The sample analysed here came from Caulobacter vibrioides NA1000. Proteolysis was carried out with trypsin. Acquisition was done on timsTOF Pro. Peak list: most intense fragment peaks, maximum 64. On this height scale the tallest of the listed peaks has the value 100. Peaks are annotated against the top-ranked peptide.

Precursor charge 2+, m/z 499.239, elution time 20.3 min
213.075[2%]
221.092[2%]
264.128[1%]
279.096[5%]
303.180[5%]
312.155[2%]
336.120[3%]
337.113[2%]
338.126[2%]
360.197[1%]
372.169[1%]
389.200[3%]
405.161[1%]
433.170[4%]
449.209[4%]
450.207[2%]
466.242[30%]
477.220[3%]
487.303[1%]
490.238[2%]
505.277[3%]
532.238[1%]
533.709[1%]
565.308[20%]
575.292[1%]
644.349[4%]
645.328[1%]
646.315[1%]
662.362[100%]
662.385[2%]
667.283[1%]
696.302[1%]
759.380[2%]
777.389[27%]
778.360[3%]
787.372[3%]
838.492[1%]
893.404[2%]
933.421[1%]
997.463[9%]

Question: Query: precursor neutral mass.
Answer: The expression (m/z − 1.00728) × 2 evaluates to 996.463 Da.

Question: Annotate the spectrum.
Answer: y3 303.180; y4 466.242; y5 565.308; y6 662.362; y7 777.389; y7^2 389.200; b2 221.092; b3 336.120; b4 433.170; b5 532.238; y4-NH3 449.209; y6-NH3 645.328; y7-H2O 759.380; parent-H2O^2 490.238; int YD 279.096; int DPV 312.155

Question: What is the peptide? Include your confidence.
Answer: GYDPVYGAR - confident, 99%

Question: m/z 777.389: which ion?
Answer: The peak at m/z 777.389 comes from y7, that is, the last 7 residues (DPVYGAR), charge 1+.